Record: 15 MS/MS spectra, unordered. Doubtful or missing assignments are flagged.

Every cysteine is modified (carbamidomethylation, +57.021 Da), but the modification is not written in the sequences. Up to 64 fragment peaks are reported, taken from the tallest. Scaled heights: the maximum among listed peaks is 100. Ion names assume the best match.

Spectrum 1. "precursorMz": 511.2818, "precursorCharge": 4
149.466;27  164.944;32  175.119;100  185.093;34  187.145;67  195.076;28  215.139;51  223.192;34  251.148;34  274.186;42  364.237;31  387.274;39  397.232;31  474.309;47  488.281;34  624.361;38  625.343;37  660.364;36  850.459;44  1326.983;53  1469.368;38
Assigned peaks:
m/z 175.119: y1
m/z 274.186: y2
m/z 387.274: y3
m/z 474.309: y4
m/z 850.459: y14++
Likeliest peptide: QTIEEFNSHKIIQSLVR
Confidence: very likely, 90%
Alternatives: n/a
Modifications: none
Molecular formula: C90H148N26O28
Matched intensity: 31%
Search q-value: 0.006
From protein: Putative anaerobic ribonucleoside-triphosphate reductase (NVIE_020280, A0A060HM85)
Protein's organism: Nitrososphaera viennensis
Neutral mass: 2041.098 Da
Order not shown by the fragments: Q1-I3, E4-Q13

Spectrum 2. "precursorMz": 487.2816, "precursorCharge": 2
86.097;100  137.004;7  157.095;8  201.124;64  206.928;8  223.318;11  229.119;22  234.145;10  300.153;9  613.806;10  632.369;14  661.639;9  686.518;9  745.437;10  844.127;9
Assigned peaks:
m/z 86.097: L/I immonium
m/z 201.124: a2
m/z 229.119: b2
m/z 234.145: y2
m/z 300.153: internal-IAD
m/z 632.369: y6
m/z 745.437: y7
Likeliest peptide: DLIADVLSK
Confidence: very likely, 90%
Alternatives: n/a
Modifications: none
Molecular formula: C43H76N10O15
Matched intensity: 77%
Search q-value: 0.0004
From protein: Transcriptional regulator, ArsR family (NVIE_014280, A0A060HJG5)
Protein's organism: Nitrososphaera viennensis
Neutral mass: 972.549 Da
Order not shown by the fragments: D1-L2, A4-L7, S8-K9

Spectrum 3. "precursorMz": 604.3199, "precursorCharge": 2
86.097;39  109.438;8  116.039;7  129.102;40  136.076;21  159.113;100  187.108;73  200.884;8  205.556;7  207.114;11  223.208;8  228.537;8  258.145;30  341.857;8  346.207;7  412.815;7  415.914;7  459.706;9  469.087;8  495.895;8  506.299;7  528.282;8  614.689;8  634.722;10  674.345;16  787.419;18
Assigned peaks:
m/z 86.097: L/I immonium
m/z 129.102: y1-H2O
m/z 136.076: Y immonium
m/z 159.113: a2
m/z 187.108: b2
m/z 258.145: b3
m/z 346.207: y4
m/z 528.282: y6-NH3
m/z 674.345: y7
m/z 787.419: y8
Likeliest peptide: SVAYIEQAAAGK
Confidence: very likely, 90%
Alternatives: n/a
Modifications: none
Molecular formula: C53H86N14O18
Matched intensity: 73%
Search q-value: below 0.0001
From protein: Putative carbon-nitrogen hydrolase (NVIE_020370, A0A060HI87)
Protein's organism: Nitrososphaera viennensis
Neutral mass: 1206.625 Da
Order not shown by the fragments: S1-V2, E6-A8, A9-K12

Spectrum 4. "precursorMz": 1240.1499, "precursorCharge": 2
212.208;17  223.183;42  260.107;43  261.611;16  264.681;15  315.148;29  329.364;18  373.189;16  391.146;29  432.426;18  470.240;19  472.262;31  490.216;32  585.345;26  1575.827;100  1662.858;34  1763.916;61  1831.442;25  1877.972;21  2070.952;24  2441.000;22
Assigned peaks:
m/z 260.107: b3
m/z 391.146: b4
m/z 490.216: b5
m/z 1575.827: y15
m/z 1662.858: y16
m/z 1763.916: y17
Likeliest peptide: MAGMVLLTSPNSFSSGIDLLKQLG
Confidence: very likely, 90%
Alternatives: n/a
Modifications: none
Molecular formula: C109H183N27O34S2
Matched intensity: 47%
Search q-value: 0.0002
From protein: Putative 5 10-methylenetetrahydrofolate reductase-like protein (NVIE_025880, A0A060HK02)
Protein's organism: Nitrososphaera viennensis
Neutral mass: 2478.285 Da
Order not shown by the fragments: M1-G3, P10-G24

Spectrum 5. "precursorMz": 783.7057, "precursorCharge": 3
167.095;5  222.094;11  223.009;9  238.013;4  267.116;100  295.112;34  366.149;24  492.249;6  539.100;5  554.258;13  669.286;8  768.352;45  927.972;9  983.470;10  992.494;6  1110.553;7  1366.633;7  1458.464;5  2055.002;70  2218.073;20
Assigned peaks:
m/z 267.116: a2
m/z 295.112: b2
m/z 366.149: b3
m/z 492.249: y8++
m/z 554.258: y4
m/z 669.286: y5
m/z 768.352: y6
m/z 927.972: y16++
m/z 983.470: y8
m/z 992.494: y17++
m/z 1366.633: b12
m/z 2055.002: y18
m/z 2218.073: y19
Likeliest peptide: MYAESTDRALLDSKVDEYSR
Confidence: very likely, 90%
Alternatives: n/a
Modifications: none
Molecular formula: C99H157N27O37S
Matched intensity: 88%
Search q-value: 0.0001
From protein: Phosphoglucosamine mutase (glmM, A0A060HQ08)
Protein's organism: Nitrososphaera viennensis
Neutral mass: 2348.095 Da
Order not shown by the fragments: S5-D12, S13-K14, E17-R20

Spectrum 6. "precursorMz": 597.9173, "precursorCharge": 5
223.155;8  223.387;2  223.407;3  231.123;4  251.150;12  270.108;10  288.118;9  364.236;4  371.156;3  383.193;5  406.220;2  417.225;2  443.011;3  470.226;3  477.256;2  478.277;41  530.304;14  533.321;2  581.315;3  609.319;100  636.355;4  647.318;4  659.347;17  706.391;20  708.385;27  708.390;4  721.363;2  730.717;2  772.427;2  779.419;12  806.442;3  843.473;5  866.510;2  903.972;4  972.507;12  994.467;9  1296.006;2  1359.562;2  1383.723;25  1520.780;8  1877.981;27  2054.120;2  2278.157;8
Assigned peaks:
m/z 223.155: a2
m/z 251.150: b2
m/z 270.108: internal-AES-H2O
m/z 288.118: internal-AES
m/z 364.236: b3
m/z 417.225: y3
m/z 478.277: b4
m/z 530.304: y4
m/z 581.315: b11-H2O++
m/z 609.319: b5
m/z 659.347: y5
m/z 708.385: b6
m/z 772.427: y6
m/z 779.419: b7
m/z 843.473: y7
m/z 903.972: y16++
m/z 972.507: y8
m/z 1383.723: y12
m/z 1520.780: y13
m/z 1877.981: y17
m/z 2278.157: y21
Likeliest peptide: HIINMVAESIASAKHPEGKEALELQNR
Confidence: near certain, 99%
Alternatives: n/a
Modifications: none
Molecular formula: C128H213N39O41S
Matched intensity: 80%
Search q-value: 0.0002
From protein: Uncharacterized protein (NVIE_005330, A0A060HDC1)
Protein's organism: Nitrososphaera viennensis
Neutral mass: 2984.550 Da
Order not shown by the fragments: H1-I2, E8-I10, S12-K14, P16-K19, Q25-R27

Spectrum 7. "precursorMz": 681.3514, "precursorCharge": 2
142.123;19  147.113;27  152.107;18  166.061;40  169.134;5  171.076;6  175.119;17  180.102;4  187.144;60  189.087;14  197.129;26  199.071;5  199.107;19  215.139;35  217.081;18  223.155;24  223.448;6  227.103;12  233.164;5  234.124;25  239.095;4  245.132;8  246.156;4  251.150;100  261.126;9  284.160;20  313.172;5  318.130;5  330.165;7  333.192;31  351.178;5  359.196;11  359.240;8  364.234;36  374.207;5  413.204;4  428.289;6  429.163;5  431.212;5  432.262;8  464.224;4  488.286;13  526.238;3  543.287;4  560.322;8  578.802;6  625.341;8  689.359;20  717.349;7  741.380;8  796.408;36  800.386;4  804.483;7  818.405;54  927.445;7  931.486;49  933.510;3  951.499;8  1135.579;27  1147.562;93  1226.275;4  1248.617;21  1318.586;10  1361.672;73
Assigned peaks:
m/z 147.113: y1
m/z 171.076: internal-TS-H2O
m/z 187.144: a2
m/z 189.087: internal-TS
m/z 197.129: b2-H2O
m/z 199.071: internal-SE-H2O
m/z 215.139: b2
m/z 217.081: internal-SE
m/z 284.160: b3-H2O
m/z 318.130: internal-TSE
m/z 330.165: internal-SEI
m/z 333.192: y2
m/z 413.204: b4-H2O
m/z 431.212: b4
m/z 432.262: y3
m/z 543.287: y4-NH3
m/z 560.322: y4
m/z 689.359: y5
m/z 800.386: y6-H2O
m/z 818.405: y6
m/z 931.486: y7
m/z 1147.562: y9
m/z 1248.617: y10
Likeliest peptide: LTSEIEEQVWK
Confidence: near certain, 99%
Alternatives: n/a
Modifications: none
Molecular formula: C61H96N14O21
Matched intensity: 46%
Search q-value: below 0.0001
From protein: Methylmalonyl-CoA mutase, large subunit (mut, A0A060HUM7)
Protein's organism: Nitrososphaera viennensis
Neutral mass: 1360.688 Da
Order not shown by the fragments: S3-E4

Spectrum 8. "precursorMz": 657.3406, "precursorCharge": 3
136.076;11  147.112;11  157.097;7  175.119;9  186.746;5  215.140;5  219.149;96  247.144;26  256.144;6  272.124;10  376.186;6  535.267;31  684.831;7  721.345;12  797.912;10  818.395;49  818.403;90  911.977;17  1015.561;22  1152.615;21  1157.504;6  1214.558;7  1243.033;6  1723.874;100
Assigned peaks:
m/z 175.119: y1
m/z 219.149: a2
m/z 247.144: b2
m/z 376.186: b3
m/z 535.267: y4
m/z 684.831: y10++
m/z 721.345: y5
m/z 797.912: y12++
m/z 818.395: y6
m/z 911.977: y14++
m/z 1015.561: b8
m/z 1152.615: b9
m/z 1723.874: y13
Likeliest peptide: FVEIIREQHPWCISR
Confidence: near certain, 99%
Alternatives: n/a
Modifications: only the fixed ones
Molecular formula: C89H136N26O23S
Matched intensity: 71%
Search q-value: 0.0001
From protein: Isoleucine--tRNA ligase (ileS, A0A060HNV1)
Protein's organism: Nitrososphaera viennensis
Neutral mass: 1969.000 Da
Order not shown by the fragments: R6-Q8, C12-S14

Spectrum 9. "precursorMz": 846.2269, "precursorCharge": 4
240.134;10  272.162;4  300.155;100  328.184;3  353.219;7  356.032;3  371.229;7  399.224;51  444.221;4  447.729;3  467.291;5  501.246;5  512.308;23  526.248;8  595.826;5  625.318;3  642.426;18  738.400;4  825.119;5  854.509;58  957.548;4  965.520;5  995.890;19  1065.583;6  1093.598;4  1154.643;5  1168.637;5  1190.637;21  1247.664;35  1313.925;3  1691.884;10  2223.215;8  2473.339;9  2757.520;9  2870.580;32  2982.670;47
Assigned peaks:
m/z 272.162: a3
m/z 300.155: b3
m/z 328.184: internal-DLV
m/z 371.229: a4
m/z 399.224: b4
m/z 512.308: b5
m/z 642.426: y5
m/z 825.119: y22+++
m/z 854.509: y7
m/z 957.548: y26+++
m/z 1168.637: y21++
m/z 2223.215: y20
m/z 2473.339: y22
m/z 2757.520: y25
m/z 2870.580: y26
Likeliest peptide: ADLVIINGLHLETDIERVAQAAGKPDLQILR
Confidence: very likely, 90%
Alternatives: n/a
Modifications: none
Molecular formula: C149H253N43O46
Matched intensity: 62%
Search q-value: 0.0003
From protein: ABC uptake transporter, substrate-binding protein (mntA, A0A060HRB6)
Protein's organism: Nitrososphaera viennensis
Neutral mass: 3380.878 Da
Order not shown by the fragments: A1-L3, N7-L9, E12-K24, P25-D26, L27-R31

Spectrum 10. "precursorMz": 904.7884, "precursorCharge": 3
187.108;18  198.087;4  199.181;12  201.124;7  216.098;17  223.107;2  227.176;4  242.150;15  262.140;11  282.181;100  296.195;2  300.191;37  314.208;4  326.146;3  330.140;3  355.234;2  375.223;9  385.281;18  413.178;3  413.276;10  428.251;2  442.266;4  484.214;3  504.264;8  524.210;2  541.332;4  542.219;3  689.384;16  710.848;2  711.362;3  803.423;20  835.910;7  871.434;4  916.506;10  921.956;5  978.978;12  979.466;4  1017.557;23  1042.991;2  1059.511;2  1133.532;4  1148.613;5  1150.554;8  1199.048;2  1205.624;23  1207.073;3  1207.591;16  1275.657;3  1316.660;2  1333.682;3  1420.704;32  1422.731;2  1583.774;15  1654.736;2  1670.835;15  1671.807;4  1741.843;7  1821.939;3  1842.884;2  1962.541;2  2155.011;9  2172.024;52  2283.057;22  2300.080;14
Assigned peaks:
m/z 187.108: b2
m/z 198.087: internal-QS-H2O
m/z 199.181: internal-LL-CO
m/z 201.124: internal-SL
m/z 216.098: internal-QS
m/z 227.176: internal-LL
m/z 242.150: internal-LQ
m/z 262.140: y2
m/z 282.181: b3-H2O
m/z 296.195: internal-SLL-H2O
m/z 300.191: b3
m/z 314.208: internal-SLL
m/z 330.140: internal-SQN
m/z 355.234: internal-LLQ
m/z 375.223: y3
m/z 385.281: a4
m/z 413.276: b4
m/z 428.251: internal-GKEL
m/z 442.266: internal-SLLQ
m/z 504.264: y4
m/z 541.332: b5
m/z 689.384: y6
m/z 710.848: y13++
m/z 803.423: y7
m/z 835.910: y15++
m/z 871.434: y16++
m/z 916.506: y8
m/z 921.956: y17++
m/z 978.978: y18++
m/z 1017.557: y9
m/z 1042.991: y19++
m/z 1148.613: y10
m/z 1150.554: y21++
m/z 1205.624: y11
m/z 1207.073: y22++
m/z 1316.660: y12-NH3
m/z 1333.682: y12
m/z 1420.704: y13
m/z 1583.774: y14
m/z 1670.835: y15
m/z 1741.843: y16
m/z 1842.884: y17
m/z 2155.011: y20-NH3
m/z 2172.024: y20
m/z 2283.057: y21-NH3
m/z 2300.080: y21
Likeliest peptide: VSLLQSQNTASYSQGMTLNGKELDK
Confidence: near certain, 99%
Alternatives: n/a
Modifications: none
Molecular formula: C114H190N32O42S
Matched intensity: 90%
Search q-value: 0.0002
From protein: Putative anaerobic ribonucleoside-triphosphate reductase (NVIE_020280, A0A060HM85)
Protein's organism: Nitrososphaera viennensis
Neutral mass: 2711.343 Da
Order not shown by the fragments: V1-S2, G20-K21, D24-K25

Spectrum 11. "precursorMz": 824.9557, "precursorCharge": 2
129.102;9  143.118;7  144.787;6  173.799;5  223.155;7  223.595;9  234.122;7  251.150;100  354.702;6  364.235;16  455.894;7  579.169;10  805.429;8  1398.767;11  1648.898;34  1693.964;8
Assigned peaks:
m/z 129.102: y1-H2O
m/z 223.155: a2
m/z 251.150: b2
m/z 364.235: b3
m/z 1398.767: y12
m/z 1648.898: precursor
Likeliest peptide: LHLYDALGFKESKK
Confidence: toss-up, 60%
Alternatives: n/a
Neutral mass: 1647.897 Da

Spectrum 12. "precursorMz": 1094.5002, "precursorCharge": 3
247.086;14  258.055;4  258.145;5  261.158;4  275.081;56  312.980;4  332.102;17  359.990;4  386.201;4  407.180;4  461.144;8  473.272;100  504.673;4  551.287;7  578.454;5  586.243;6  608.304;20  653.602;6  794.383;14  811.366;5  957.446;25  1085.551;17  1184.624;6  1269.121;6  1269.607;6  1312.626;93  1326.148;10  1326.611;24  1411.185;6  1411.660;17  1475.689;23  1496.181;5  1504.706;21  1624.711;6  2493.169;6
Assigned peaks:
m/z 247.086: a2
m/z 258.055: b2-NH3
m/z 258.145: y2-NH3
m/z 275.081: b2
m/z 332.102: b3
m/z 386.201: y3-H2O
m/z 461.144: b4
m/z 551.287: y4
m/z 608.304: y5
m/z 794.383: y6
m/z 957.446: y7
m/z 1085.551: y8
m/z 1184.624: y9
m/z 1269.121: y20++
m/z 1326.148: y21++
m/z 1411.185: y23++
m/z 1475.689: y24++
Likeliest peptide: NCGEGLNDDQFNSFEKELVKYWGFEQK
Confidence: very likely, 90%
Alternatives: n/a
Modifications: only the fixed ones
Molecular formula: C146H209N37O48S
Matched intensity: 43%
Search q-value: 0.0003
From protein: Uncharacterized protein (NVIE_2798, A0A060HUA5)
Protein's organism: Nitrososphaera viennensis
Neutral mass: 3280.479 Da
Order not shown by the fragments: N1-C2, G5-L6, D8-L18, F24-K27

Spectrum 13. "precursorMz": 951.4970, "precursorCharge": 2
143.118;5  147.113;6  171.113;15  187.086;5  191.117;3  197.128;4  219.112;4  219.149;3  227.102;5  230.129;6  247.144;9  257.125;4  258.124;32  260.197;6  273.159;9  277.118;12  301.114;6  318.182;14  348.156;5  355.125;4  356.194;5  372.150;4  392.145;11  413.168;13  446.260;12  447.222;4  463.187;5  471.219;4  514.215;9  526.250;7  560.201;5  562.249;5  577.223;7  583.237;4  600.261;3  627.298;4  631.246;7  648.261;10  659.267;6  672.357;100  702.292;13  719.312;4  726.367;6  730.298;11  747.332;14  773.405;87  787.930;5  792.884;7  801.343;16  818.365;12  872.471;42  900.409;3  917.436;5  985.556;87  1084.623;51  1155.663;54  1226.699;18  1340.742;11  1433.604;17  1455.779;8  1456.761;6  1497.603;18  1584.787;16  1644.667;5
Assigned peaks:
m/z 143.118: a2
m/z 147.113: y1
m/z 171.113: b2
m/z 191.117: internal-AF-CO
m/z 219.112: internal-AF
m/z 227.102: internal-PE
m/z 257.125: internal-NAA
m/z 260.197: y2
m/z 277.118: internal-FE
m/z 301.114: internal-DNA
m/z 318.182: b3
m/z 348.156: internal-AFE
m/z 356.194: internal-NAAV
m/z 372.150: internal-DNAA
m/z 392.145: internal-FED
m/z 413.168: internal-PEGE
m/z 446.260: y4
m/z 447.222: b4
m/z 526.250: internal-PEGEI
m/z 562.249: b5
m/z 659.267: b6-NH3
m/z 672.357: y6
m/z 730.298: b7-NH3
m/z 747.332: b7
m/z 773.405: y7
m/z 801.343: b8-NH3
m/z 818.365: b8
m/z 872.471: y8
m/z 900.409: b9-NH3
m/z 917.436: b9
m/z 985.556: y9
m/z 1084.623: y10
m/z 1155.663: y11
m/z 1226.699: y12
m/z 1340.742: y13
m/z 1455.779: y14
Likeliest peptide: VAFEDNAAVLVTPEGEIK
Confidence: near certain, 99%
Alternatives: n/a
Modifications: none
Molecular formula: C85H136N20O29
Matched intensity: 75%
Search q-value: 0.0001
From protein: Large ribosomal subunit protein uL14 (rpl14p, A0A060HD91)
Protein's organism: Nitrososphaera viennensis
Neutral mass: 1900.979 Da
Order not shown by the fragments: V1-A2, P13-E14, G15-E16

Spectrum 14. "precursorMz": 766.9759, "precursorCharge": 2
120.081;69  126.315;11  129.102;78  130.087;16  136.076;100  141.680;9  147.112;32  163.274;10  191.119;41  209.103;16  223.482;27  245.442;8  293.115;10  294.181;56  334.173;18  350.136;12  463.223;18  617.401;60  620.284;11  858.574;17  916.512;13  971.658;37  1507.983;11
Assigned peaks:
m/z 120.081: F immonium
m/z 129.102: y1-H2O
m/z 130.087: y1-NH3
m/z 136.076: Y immonium
m/z 147.112: y1
m/z 293.115: internal-YE
m/z 294.181: y2
m/z 334.173: b3
m/z 350.136: internal-GYE
m/z 463.223: b4
m/z 617.401: y5
m/z 858.574: y7
m/z 971.658: y8
Likeliest peptide: IGYEVIKIPILFK
Confidence: near certain, 99%
Alternatives: n/a
Modifications: none
Molecular formula: C77H125N15O17
Matched intensity: 77%
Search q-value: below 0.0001
From protein: Uncharacterized protein (NVIE_021740, A0A060HIQ1)
Protein's organism: Nitrososphaera viennensis
Neutral mass: 1531.937 Da
Order not shown by the fragments: I1-Y3, K7-I8, P9-L11

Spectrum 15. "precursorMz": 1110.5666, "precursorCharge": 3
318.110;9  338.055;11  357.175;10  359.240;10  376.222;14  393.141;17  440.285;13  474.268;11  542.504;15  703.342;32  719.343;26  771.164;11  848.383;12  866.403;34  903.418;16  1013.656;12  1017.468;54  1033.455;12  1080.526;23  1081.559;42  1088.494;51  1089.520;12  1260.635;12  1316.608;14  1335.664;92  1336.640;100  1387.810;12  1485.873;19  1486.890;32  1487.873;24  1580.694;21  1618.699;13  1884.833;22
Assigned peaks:
m/z 357.175: internal-TPSA
m/z 359.240: y3
m/z 393.141: internal-NYD
m/z 440.285: b4
m/z 474.268: y4
m/z 848.383: y7-H2O
m/z 866.403: y7
m/z 1080.526: y9
m/z 1081.559: b21-NH3++
m/z 1335.664: y12
m/z 1485.873: b15
Likeliest peptide: VLNLVLAHPSVGSVVTM(ox)CTPSATLNYDDLAR
Confidence: toss-up, 60%
Alternatives: n/a
Neutral mass: 3328.678 Da

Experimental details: Material from Nitrososphaera viennensis EN76 was analysed. Proteolytic enzyme: trypsin. The instrument used was Q Exactive Plus. Where isotope peaks gave a fragment's charge, it was converted to its singly charged m/z.